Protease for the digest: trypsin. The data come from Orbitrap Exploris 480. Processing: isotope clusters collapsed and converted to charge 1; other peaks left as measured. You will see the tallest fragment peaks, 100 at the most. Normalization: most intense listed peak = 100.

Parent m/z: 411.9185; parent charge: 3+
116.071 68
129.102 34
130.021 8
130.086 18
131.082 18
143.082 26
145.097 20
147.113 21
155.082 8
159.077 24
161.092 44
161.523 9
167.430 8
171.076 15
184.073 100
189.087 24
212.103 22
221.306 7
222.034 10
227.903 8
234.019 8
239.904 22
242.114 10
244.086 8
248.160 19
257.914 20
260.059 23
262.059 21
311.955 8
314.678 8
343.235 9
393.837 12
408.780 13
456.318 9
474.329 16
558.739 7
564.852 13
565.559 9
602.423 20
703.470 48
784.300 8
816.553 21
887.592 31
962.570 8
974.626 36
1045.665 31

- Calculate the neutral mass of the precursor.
  Multiplying (m/z − 1.00728) by 3 gives a neutral mass of 1232.734 Da.

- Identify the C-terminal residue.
  Lysine, written K.

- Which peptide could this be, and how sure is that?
  STASALTKLLTK
Estimated confidence: almost certain, 99%

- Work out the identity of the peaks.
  {"116.071": "y2-17^2", "703.470": "y6", "161.092": "a2", "974.626": "y9", "129.102": "y1-18", "887.592": "y8", "1045.665": "y10", "159.077": "internal AS", "189.087": "b2", "147.113": "y1", "816.553": "y7", "602.423": "y5", "248.160": "y2", "131.082": "internal AS-28", "130.086": "y1-17", "474.329": "y4", "171.076": "b2-18", "564.852": "y11-18^2", "408.780": "y7^2", "242.114": "b3-18", "343.235": "y3-18", "456.318": "y4-18"}